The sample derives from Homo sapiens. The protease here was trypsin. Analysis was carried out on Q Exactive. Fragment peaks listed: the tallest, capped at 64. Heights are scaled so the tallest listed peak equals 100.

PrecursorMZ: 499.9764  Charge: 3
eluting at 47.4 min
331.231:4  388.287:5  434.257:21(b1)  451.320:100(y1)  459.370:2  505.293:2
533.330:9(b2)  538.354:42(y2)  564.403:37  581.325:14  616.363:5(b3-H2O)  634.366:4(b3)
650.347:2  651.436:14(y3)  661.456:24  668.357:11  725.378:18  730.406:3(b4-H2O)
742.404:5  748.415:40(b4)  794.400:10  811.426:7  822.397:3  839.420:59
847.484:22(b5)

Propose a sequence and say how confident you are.
[TMTpro]-EVTNVISK[TMTpro]
Conf.: confident, 99%
Likely co-fragmented peptide: [TMTpro]-EFSGNPIK[TMTpro]/3 at m/z 500.63, with 564.403 y2, 581.325 b2, 661.456 y3, 668.357 b3, 725.378 b4, 839.420 b5